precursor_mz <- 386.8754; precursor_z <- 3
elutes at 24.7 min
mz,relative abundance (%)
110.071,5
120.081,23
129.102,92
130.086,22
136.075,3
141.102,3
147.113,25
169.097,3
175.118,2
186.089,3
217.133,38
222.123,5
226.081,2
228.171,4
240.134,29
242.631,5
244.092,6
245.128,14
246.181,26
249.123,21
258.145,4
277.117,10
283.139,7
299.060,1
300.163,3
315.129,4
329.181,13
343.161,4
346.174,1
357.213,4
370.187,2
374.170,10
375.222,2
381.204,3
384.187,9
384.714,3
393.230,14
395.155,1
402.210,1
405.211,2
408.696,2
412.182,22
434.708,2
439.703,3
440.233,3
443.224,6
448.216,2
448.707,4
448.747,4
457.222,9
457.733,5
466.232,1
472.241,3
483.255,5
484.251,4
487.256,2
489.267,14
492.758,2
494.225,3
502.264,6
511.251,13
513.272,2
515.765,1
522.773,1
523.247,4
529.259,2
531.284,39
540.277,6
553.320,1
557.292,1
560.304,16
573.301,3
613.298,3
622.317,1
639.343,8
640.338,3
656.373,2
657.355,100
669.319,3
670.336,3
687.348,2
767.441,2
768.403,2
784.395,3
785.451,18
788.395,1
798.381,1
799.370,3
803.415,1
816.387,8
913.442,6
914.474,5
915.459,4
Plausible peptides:
#1 PFEKPANQ(+0.98)VK, almost certain, 98%
Mods: deamidation on Q8; Chemical formula: C53H83N13O16; Theoretical neutral mass: 1157.6081 Da; Bonds covered: 9 of 9; From protein: Cyclin-dependent kinase 14 (CDK14, O94921); Protein positions: 82-91; Protein's organism: Homo sapiens; Measured neutral mass: 1157.604 Da; Order not fixed by the main ion series: none
Assignments: 147.113 is y1+ | 246.181 is y2+ | 375.222 is y3+ | 489.267 is y4+ | 560.304 is y5+ | 657.355 is y6+ | 329.181 is y6++ | 785.451 is y7+ | 393.230 is y7++ | 531.284 is y9++ | 245.128 is b2+ | 374.170 is b3+ | 502.264 is b4+ | 300.163 is b5++ | 784.395 is b7+ | 913.442 is b8+ | 457.222 is b8++ | 129.102 is y1-H2O+ | 130.086 is y1-NH3+ | 228.171 is y2-H2O+ | 357.213 is y3-H2O+ | 472.241 is y4-NH3+ | 384.714 is y7-NH3++ | 448.747 is y8-H2O++ | 522.773 is y9-NH3++ | 484.251 is b4-H2O+ | 242.631 is b4-H2O++ | 384.187 is b7-NH3++ | 448.216 is b8-H2O++ | 448.707 is b8-NH3++ | 217.133 is a2+ | 346.174 is a3+ | 381.204 is precursor-NH3+++ | 141.102 is internal PA-CO | 169.097 is internal PA | 240.134 is internal EK-H2O | 244.092 is internal NQ(+0.98) | 249.123 is internal FE-CO | 258.145 is internal EK | 277.117 is internal FE | 283.139 is internal PAN | 315.129 is internal ANQ(+0.98) | 343.161 is internal NQ(+0.98)V | 405.211 is internal FEK | 412.182 is internal PANQ(+0.98) | 511.251 is internal PANQ(+0.98)V | 120.081 is immonium F

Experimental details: Source species: Homo sapiens. These are HCD spectra.